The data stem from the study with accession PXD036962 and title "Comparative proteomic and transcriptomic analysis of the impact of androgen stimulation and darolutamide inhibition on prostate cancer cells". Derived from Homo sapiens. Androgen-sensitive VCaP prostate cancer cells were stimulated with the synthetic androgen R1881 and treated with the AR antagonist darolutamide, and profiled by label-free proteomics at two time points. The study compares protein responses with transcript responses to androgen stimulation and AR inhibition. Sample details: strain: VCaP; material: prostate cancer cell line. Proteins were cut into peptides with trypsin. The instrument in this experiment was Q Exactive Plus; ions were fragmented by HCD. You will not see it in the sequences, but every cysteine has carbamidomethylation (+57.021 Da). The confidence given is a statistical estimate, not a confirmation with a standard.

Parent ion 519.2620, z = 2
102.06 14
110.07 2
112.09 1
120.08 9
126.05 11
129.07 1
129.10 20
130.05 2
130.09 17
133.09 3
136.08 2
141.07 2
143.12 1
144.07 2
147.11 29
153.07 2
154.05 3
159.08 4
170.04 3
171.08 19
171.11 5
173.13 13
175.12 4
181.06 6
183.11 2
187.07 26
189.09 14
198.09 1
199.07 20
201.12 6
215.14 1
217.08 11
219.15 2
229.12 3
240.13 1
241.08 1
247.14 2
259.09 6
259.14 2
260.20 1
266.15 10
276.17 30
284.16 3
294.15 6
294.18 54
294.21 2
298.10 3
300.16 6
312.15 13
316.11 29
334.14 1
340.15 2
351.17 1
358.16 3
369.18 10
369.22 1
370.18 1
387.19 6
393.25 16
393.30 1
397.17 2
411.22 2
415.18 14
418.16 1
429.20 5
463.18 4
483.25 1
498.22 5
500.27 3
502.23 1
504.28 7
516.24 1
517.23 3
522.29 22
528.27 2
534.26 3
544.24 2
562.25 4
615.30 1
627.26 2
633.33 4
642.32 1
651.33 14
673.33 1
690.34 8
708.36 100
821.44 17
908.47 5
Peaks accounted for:
147.11	y1
294.18	y2
393.25	y3
522.29	y4
651.33	y5
708.36	y6
821.44	y7
411.22	y7++
908.47	y8
217.08	b2
387.19	b4
129.10	y1-H2O
130.09	y1-NH3
504.28	y4-H2O
633.33	y5-H2O
690.34	y6-H2O
199.07	b2-H2O
312.15	b3-H2O
369.18	b4-H2O
498.22	b5-H2O
627.26	b6-H2O
102.06	a1
189.09	a2
143.12	internal LG-CO
159.08	internal GE-CO
171.11	internal LG
173.13	internal SL-CO
183.11	internal SL-H2O
187.07	internal GE
201.12	internal SL
219.15	internal VF-CO
229.12	internal EV
241.08	internal EE-H2O
247.14	internal VF
259.09	internal EE
298.10	internal GEE-H2O
300.16	internal LGE
316.11	internal GEE
340.15	internal EEV-H2O
358.16	internal EEV
415.18	internal GEEV
429.20	internal LGEE
120.08	immonium F
Rank 1: ESLGEEVFK
Confidence in the match: very strong, 99%
Molecular formula: C46H72N10O17
Monoisotopic mass: 1036.5077 Da
Explained intensity: 78%
Protein: Guanylate cyclase soluble subunit alpha-1 (GUCY1A1, Q02108)
Residues: 134-142
Taxon: Homo sapiens
Precursor neutral mass: 1036.509 Da